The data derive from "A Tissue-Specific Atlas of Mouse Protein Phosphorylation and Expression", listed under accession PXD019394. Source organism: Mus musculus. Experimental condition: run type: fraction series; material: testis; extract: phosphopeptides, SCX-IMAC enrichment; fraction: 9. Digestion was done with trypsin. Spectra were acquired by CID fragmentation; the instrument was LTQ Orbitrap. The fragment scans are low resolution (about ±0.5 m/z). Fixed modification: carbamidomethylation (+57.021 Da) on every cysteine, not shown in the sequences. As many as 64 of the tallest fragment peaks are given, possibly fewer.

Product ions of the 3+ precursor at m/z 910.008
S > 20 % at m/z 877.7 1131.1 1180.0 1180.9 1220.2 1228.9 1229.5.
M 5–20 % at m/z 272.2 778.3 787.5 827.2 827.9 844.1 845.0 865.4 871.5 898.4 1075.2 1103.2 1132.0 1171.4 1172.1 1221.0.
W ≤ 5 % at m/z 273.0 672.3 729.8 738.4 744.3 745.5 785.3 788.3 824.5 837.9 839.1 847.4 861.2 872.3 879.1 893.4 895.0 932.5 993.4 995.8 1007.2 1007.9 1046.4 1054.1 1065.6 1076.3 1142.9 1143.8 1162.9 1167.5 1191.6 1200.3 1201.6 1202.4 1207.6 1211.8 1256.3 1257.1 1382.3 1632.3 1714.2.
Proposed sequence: AQEDGQDSEDGPRGGS(ph)S(ph)EELHDPR, fair; AQEDGQDS(ph)EDGPRGGS(ph)SEELHDPR, speculative; AQEDGQDS(ph)EDGPRGGSS(ph)EELHDPR, speculative
Localization is not certain.
Peak annotations under the best match: 272.2 y2, 672.3 y11^2, 827.2 y14^2, 1142.9 y20^2, 744.3 b7, 1046.4 b19^2, 1103.2 b20^2, 1171.4 b21^2, 778.3 y14-H3PO4^2, 1065.6 y19-H3PO4^2, 1191.6 y21-H2O^2, 785.3 b16-H3PO4^2, 1054.1 b20-H3PO4^2, 1180.0 b22-H3PO4^2, 1220.2 b22-H2O^2, 1228.9 b22^2 or b23-H3PO4^2, 1229.5 y9 or b12, 877.7 prec-H3PO4^3